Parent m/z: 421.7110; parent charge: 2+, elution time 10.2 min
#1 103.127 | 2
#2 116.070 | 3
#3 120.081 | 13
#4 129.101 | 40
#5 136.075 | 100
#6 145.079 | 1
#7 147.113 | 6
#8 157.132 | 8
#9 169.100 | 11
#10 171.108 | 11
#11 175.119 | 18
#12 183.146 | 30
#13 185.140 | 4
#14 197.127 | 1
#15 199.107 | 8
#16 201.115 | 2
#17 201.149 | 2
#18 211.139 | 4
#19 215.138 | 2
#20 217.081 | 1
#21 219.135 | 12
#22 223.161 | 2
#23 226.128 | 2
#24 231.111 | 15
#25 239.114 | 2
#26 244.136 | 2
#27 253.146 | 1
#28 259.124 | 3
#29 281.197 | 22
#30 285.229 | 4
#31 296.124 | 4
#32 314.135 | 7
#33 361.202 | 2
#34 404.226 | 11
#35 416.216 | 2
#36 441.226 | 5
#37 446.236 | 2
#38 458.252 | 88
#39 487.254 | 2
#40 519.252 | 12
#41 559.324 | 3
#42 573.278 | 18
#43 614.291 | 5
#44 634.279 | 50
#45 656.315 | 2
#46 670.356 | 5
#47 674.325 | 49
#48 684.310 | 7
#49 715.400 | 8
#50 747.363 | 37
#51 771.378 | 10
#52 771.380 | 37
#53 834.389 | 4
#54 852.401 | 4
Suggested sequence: APTDPWR
Confidence: very strong
Modifications: none
Monoisotopic mass: 841.4083 Da
Precursor mass error: -1.0 ppm
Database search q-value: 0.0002
Observed mass: 841.407 Da
Peptide ends: one end was not made by the enzyme
Peaks accounted for: 175.119 y1, 361.202 y2, 458.252 y3, 573.278 y4, 674.325 y5, 771.378 y6, 441.226 y3-NH3, 656.315 y5-H2O, 296.124 internal PTD-H2O, 314.135 internal PTD

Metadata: For digestion, trypsin was used.